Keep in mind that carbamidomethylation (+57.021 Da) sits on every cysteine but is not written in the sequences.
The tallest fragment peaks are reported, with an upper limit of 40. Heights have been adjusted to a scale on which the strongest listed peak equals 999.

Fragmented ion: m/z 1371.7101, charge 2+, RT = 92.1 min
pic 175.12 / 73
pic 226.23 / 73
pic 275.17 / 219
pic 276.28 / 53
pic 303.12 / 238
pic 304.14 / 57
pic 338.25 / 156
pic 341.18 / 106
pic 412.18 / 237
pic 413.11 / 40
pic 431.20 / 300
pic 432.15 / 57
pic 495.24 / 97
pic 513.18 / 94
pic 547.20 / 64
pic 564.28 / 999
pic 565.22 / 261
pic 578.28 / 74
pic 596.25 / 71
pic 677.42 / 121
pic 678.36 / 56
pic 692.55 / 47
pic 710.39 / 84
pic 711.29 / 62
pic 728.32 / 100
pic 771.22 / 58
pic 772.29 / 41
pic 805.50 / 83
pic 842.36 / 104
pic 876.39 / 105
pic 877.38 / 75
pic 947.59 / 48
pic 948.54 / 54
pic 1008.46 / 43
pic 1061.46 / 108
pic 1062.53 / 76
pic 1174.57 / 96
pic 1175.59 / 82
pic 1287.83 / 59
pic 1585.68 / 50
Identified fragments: 175.12 is y1; 275.17 is a2; 303.12 is b2; 338.25 is y2; 431.20 is b3; 432.15 is b3+i; 547.20 is y4-17; 564.28 is y4; 565.22 is y4+i; 677.42 is y5; 678.36 is y5+i; 771.22 is b6; 805.50 is y6; 842.36 is b7; 876.39 is y7; 877.38 is y7+i; 947.59 is y8; 1061.46 is y9; 1062.53 is y9+i; 1174.57 is y10; 1175.59 is y10+i; 1287.83 is y11
Suggested sequence: (+26)-LYQPQDATTNPSLILNAAQIPEYR - 0.85
Calculated monoisotopic mass: 2741.4024 Da
Precursor mass error: +1.2 ppm
Matched intensity: 71%
Cleavages seen: 14 of 23
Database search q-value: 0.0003
Measured neutral mass: 2741.406 Da
Order not fixed by the main ion series: L1-Y2, P4-D6, T8-L13, P21-E22

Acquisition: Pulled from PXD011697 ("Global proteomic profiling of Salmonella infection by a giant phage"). Sample species: Salmonella phage SPN3US. The proteins underwent trypsin digestion. The peptides were measured on Orbitrap Fusion Lumos. Fragment masses are of low resolution, good to about 0.5 m/z.